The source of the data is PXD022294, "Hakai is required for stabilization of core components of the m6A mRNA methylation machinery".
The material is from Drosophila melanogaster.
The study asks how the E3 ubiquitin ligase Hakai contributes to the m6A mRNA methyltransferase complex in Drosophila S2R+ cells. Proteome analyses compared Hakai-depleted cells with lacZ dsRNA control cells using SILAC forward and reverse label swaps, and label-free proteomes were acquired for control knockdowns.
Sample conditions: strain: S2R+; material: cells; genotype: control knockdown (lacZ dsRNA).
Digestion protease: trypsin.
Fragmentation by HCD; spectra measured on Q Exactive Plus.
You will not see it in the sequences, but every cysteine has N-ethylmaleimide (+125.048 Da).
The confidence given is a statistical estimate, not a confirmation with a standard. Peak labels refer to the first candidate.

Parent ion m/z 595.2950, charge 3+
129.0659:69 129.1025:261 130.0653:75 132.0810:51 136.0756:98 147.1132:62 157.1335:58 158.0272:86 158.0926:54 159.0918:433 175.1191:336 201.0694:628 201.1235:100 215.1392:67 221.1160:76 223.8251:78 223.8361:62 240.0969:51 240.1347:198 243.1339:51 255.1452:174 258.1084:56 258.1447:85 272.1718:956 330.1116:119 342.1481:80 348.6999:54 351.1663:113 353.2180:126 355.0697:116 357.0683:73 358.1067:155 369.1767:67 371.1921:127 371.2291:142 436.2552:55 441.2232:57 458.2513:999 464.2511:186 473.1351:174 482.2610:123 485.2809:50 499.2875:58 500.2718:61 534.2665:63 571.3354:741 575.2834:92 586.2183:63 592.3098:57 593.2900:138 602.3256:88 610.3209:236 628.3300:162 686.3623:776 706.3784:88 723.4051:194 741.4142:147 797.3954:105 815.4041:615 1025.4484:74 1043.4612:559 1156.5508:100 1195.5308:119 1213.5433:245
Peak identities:
* 175.12 = y1 +R
* 272.17 = y2 +P
* 458.25 = y3 +W
* 571.34 = y4 +L
* 686.36 = y5 +D
* 815.40 = y6 +E
* 1043.46 = y7 +C
* 1156.55 = y8 +L
* 258.14 = b2 +EK
* 371.23 = b3 +L
* 500.27 = b4 +E
* 628.33 = b5 +Q
* 741.41 = b6 +L
* 1213.54 = b9 +CED
* 158.09 = y1-NH3
* 255.15 = y2-NH3
* 441.22 = y3-NH3
* 221.12 = y3-NH3^2
* 797.40 = y6-H2O
* 1025.45 = y7-H2O
* 240.13 = b2-H2O
* 353.22 = b3-H2O
* 482.26 = b4-H2O
* 610.32 = b5-H2O
* 723.41 = b6-H2O
* 1195.53 = b9-H2O
* 215.14 = int. LE-CO
* 240.10 = int. EQ-H2O
* 243.13 = int. LE
* 258.11 = int. EQ
* 330.11 = int. CE-CO
* 342.15 = int. LC
* 358.11 = int. CE
* 371.19 = int. LEQ
* 473.14 = int. CED
* 499.29 = int. KLEQ
* 586.22 = int. LCED
* 159.09 = W immonium
Suggested sequence: EKLEQLCEDLWPR
Probability correct: 0.99
Also possible: -
Modified residues: only the fixed ones
Formula: C79H122N20O25S
Explained intensity: 76%
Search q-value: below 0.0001
Observed mass: 1782.863 Da
Residues whose order the peaks leave open: E1-K2